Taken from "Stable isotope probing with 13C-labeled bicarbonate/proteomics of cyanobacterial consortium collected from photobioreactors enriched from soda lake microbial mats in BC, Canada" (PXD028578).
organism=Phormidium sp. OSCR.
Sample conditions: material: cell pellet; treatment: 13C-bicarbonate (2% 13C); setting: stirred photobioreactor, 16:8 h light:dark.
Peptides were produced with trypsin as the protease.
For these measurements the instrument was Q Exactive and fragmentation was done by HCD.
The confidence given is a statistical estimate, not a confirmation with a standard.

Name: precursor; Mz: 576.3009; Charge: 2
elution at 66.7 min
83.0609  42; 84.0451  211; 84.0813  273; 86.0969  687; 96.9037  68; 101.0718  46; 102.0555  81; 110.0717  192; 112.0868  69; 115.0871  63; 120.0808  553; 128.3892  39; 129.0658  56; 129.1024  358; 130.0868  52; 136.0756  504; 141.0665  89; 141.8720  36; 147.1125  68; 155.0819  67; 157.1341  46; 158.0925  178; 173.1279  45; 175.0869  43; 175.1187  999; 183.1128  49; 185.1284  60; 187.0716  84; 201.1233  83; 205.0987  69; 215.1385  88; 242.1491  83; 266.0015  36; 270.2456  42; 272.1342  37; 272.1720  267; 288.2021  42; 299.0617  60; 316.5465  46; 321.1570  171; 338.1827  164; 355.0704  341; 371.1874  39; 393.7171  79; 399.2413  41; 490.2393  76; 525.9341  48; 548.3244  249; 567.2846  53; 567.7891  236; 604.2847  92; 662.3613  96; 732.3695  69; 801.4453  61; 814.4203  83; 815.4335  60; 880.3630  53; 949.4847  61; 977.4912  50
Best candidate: FGERNPIYR
Chance of being right: 95%
Modified residues: none | Chemical formula: C52H78N16O14 | Calculated mass: 1150.5883 Da | Precursor mass error: -0.9 ppm | Share of listed intensity explained: 59% | Bonds covered: 5 of 8 | Observed mass: 1150.587 Da | Order not fixed by the main ion series: F1-G2, E3-R4, P6-I7
Fragment annotation: 84.0451 Imm-E-H2O, 86.0969 Imm-L/I, 102.0555 Imm-E, 112.0868 Imm-R-NH3, 120.0808 Imm-F, 136.0756 Imm-Y, 158.0925 y1-NH3, 175.1187 y1, 187.0716 internal-GE, 205.0987 b2, 321.1570 y2-NH3, 338.1827 y2, 490.2393 b4, 548.3244 y4, 567.7891 precursor-NH3++, 604.2847 b5, 662.3613 y5, 801.4453 y6-NH3, 814.4203 b7, 949.4847 a8, 977.4912 b8